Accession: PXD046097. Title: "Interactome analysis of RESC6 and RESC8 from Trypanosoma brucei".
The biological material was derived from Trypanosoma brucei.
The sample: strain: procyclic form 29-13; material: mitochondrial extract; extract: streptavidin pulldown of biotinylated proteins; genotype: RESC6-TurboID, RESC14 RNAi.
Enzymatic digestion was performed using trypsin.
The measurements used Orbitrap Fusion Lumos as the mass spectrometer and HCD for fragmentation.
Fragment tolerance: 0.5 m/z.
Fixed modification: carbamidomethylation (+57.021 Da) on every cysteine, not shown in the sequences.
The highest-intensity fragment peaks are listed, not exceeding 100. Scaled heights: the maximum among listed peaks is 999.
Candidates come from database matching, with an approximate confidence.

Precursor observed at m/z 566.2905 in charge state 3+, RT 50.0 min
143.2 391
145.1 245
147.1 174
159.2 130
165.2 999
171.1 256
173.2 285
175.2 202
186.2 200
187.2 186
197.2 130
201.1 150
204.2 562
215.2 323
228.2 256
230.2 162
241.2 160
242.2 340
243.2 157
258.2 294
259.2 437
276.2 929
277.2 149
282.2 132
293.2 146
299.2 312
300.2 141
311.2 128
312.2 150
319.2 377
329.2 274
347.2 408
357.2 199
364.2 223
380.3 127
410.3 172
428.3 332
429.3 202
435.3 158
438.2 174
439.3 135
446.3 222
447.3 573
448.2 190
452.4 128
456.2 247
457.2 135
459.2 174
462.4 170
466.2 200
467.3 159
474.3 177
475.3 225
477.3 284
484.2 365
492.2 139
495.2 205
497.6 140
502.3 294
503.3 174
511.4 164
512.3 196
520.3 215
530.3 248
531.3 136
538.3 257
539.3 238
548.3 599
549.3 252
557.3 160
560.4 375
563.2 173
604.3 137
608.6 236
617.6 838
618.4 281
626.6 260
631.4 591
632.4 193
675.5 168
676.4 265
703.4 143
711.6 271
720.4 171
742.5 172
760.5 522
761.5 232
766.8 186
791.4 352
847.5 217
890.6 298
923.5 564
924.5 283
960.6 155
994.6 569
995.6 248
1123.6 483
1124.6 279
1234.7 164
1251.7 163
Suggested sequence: FQAVQEAYEALKDGK (firm)
Modified residues: none; Formula: C76H117N19O25; Precursor mass error: +1.7 ppm; Bonds covered: 13 of 14; Neutral mass: 1695.850 Da
Ion assignments: b2+ (276.2) | y6+ (631.4) | y4+ (447.3) | y9+ (994.6) | y8+ (923.5) | y2+ (204.2) | y7+ (760.5) | y10+ (1123.6) | b2-NH3+ (259.2) | b3+ (347.2) | y3+ (319.2) | y5+ (560.4) | b4-H2O+ (428.3) | b2-H2O+ (258.2) | y8+ isotope (924.5) | y10+ isotope (1124.6) | b3-H2O+ (329.2) | y13++ (711.6) | y11++ (626.6) | y9+ isotope (995.6) | y7+ isotope (761.5) | b4+ (446.3) | y2-H2O+ (186.2) | y6+ isotope (632.4) | y4+ isotope (448.2) | y1+ (147.1) | y8++ (462.4) | y11+ (1251.7) | b5-NH3+ (557.3) | b6+ (703.4)